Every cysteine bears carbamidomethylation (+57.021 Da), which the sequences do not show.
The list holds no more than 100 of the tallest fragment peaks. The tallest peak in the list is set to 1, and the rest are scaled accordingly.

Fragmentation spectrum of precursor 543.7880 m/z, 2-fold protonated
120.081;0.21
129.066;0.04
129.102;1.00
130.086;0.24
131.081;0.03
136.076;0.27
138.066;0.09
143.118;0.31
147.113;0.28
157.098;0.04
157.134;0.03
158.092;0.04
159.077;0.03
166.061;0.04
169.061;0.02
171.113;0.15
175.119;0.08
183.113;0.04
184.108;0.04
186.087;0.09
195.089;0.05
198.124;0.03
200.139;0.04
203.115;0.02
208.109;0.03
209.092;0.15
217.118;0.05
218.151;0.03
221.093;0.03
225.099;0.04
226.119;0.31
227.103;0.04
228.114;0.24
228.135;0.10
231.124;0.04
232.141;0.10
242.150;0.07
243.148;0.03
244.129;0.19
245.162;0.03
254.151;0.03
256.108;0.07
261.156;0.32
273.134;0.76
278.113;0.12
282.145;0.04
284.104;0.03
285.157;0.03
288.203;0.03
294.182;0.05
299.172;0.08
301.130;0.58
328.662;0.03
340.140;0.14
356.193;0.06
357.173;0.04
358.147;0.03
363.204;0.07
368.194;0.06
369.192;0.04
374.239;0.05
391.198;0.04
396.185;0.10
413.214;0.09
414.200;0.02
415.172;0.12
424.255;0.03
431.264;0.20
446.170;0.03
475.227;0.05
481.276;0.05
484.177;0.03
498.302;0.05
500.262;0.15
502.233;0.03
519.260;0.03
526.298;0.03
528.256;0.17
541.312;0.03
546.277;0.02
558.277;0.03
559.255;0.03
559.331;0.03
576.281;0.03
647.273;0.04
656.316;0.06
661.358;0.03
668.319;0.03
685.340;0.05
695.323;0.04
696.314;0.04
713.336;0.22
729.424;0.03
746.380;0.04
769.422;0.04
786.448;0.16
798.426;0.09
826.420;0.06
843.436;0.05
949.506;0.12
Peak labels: 147.11 (y1), 261.16 (y2), 374.24 (y3), 431.26 (y4), 729.42 (y7), 786.45 (y8), 949.51 (y9), 301.13 (b2), 358.15 (b3), 415.17 (b4), 528.26 (b5), 656.32 (b6), 328.66 (b6(2+)), 713.34 (b7), 357.17 (b7(2+)), 826.42 (b8), 129.10 (y1-H2O), 130.09 (y1-NH3), 244.13 (y2-NH3), 769.42 (y8-NH3), 340.14 (b3-H2O), 695.32 (b7-H2O), 696.31 (b7-NH3), 273.13 (a2), 500.26 (a5), 685.34 (a7), 798.43 (a8), 143.12 (internal GL-CO), 158.09 (internal QG-CO), 171.11 (internal GL), 186.09 (internal QG), 200.14 (internal LN-CO), 221.09 (internal YG), 228.14 (internal LN), 242.15 (internal LQ), 278.11 (internal YGG), 285.16 (internal GLN), 299.17 (internal GLQ), 356.19 (internal GGLQ), 391.20 (internal YGGL), 413.21 (internal QGLN), 136.08 (imm. Y)
Putative IDs:
1. HYGGLQGLNK [99%]
Molecular formula: C48H75N15O14
Calculated monoisotopic mass: 1085.5618 Da
Error: -0.3 ppm
Matched intensity: 69%
Bonds covered: 9 of 9
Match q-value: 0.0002
Source protein: 2,3-bisphosphoglycerate-dependent phosphoglycerate mutase (gpmA, Q73M14)
Protein positions: 88-97
Order taken from the database: none

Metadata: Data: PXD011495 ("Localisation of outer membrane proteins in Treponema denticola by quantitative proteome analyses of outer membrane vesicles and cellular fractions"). The sample comes from Treponema denticola ATCC 35405. Experimental condition: strain: ATCC 35405. Digested with trypsin. Analysis was carried out on Q Exactive.